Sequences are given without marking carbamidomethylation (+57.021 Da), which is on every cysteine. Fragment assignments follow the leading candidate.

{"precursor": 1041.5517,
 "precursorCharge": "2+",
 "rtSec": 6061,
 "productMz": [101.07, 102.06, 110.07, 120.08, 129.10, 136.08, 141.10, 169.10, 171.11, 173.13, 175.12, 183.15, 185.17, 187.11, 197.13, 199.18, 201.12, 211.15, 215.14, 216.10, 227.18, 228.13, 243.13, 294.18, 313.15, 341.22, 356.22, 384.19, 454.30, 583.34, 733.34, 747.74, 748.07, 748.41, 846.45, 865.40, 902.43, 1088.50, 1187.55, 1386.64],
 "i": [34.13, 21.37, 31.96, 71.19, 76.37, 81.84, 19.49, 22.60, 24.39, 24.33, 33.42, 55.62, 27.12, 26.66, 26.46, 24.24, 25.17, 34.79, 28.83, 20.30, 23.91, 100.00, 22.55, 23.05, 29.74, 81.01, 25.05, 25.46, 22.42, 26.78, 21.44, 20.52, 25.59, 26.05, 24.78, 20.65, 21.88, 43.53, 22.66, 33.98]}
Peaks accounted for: 294.18 y2; 902.43 y7; 1088.50 y9; 1187.55 y10; 1386.64 y12; 228.13 b2; 341.22 b3; 454.30 b4; 583.34 b5; 129.10 y1-H2O; 356.22 int LLE; 101.07 imm. Q; 102.06 imm. E; 110.07 imm. H; 120.08 imm. F
Candidate peptides:
  VQLLEIAQVADEHVNEFK: 0.99
Error: +4.6 ppm
Matched intensity: 47%
Bond coverage: 9 of 17
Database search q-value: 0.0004
From protein: UTP--glucose-1-phosphate uridylyltransferase (AXG93_267s1180, A0A176VMI2)
Residues: 272-289
Neutral mass: 2081.089 Da

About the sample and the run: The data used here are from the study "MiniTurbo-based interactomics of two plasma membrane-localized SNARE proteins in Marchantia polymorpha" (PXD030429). Species: Marchantia polymorpha. The digesting enzyme was trypsin. MS2 spectra: HCD, acquired on Q Exactive.